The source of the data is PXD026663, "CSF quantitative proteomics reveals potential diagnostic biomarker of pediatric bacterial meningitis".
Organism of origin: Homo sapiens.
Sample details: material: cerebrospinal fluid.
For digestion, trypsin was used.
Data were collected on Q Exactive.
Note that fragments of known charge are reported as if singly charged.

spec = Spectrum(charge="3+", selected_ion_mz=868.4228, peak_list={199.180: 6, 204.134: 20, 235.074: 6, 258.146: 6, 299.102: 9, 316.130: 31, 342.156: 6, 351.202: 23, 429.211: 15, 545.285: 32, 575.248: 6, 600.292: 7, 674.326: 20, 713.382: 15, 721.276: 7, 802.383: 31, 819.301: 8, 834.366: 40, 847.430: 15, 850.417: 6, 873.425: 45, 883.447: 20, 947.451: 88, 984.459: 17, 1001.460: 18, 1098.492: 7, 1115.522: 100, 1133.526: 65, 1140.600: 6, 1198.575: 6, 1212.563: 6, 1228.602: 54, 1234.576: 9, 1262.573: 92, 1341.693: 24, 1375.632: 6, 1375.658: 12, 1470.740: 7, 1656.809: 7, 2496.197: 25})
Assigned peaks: y2 +GK at 204.134, y3 +F at 351.202, y4 +H[+57.0215] at 545.285, y5 +E at 674.326, y6 +Q at 802.383, y7 +A at 873.425, y9 +NQ at 1115.522, y10 +L at 1228.602, y11 +L at 1341.693, y12 +E at 1470.740, y13 +W at 1656.809, b2 +SM[+15.9949] at 235.074, b7 at 721.276, b8 +L at 834.366, b9 +I at 947.451, b10 +W at 1133.526, b11 +E at 1262.573, b12 +L at 1375.658, y8-NH3 at 984.459, y9-NH3 at 1098.492, b9-CH4SO at 883.447, b11-CH4SO at 1198.575, a11 at 1234.576, internal KE at 258.146, internal WE at 316.130, internal H[+57.0215]F at 342.156, internal IWE at 429.211
Likeliest peptide: SM[+15.9949]GGKEDLIWELLNQAQEH[+57.0215]FGK, probability 0.90
Formula: C114H175N31O37S | Monoisotopic mass: 2602.2486 Da | Precursor mass error: -0.8 ppm | Matched intensity: 86% | Taxon: Homo sapiens | Residues whose order the peaks leave open: S1-M2, G3-D7, N14-Q15, G21-K22